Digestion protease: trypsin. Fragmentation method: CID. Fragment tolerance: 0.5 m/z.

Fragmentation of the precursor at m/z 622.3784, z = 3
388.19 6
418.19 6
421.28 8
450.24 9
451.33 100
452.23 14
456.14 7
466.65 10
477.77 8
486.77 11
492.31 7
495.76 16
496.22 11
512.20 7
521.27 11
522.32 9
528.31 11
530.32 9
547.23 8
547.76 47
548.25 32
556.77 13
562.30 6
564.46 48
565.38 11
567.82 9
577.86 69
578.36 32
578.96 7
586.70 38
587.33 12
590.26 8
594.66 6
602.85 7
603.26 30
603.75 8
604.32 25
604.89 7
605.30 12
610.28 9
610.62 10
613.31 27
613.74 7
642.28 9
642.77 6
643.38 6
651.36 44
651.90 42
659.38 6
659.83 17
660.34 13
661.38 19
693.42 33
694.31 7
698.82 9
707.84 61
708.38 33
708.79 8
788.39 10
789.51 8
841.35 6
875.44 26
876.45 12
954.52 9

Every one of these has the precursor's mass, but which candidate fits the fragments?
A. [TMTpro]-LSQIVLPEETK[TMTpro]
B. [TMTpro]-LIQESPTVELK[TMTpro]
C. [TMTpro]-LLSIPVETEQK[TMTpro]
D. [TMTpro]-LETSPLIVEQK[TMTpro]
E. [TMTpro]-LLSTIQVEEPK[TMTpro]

B. Matched b and y ions stand at 2 for A, 9 for B, 5 for C, 7 for D and 3 for E.

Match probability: 0.90
Competing matches: [TMTpro]-IEGAIDIREIK[TMTpro] - 0.05
Explained peaks, assuming the first: 451.33 is y1, 577.86 is b8-H2O^2, 707.84 is b10^2, 564.46 is y2, 651.36 is b9^2, 586.70 is b8^2, 693.42 is y3, 875.44 is b5, 495.76 is y6^2, 452.23 is y1 M+1, 876.45 is b5 M+1, 528.31 is b7-H2O^2, 565.38 is y2 M+1, 486.77 is b6^2 or y6-H2O^2, 788.39 is b4, 694.31 is y3 M+1, 418.19 is b1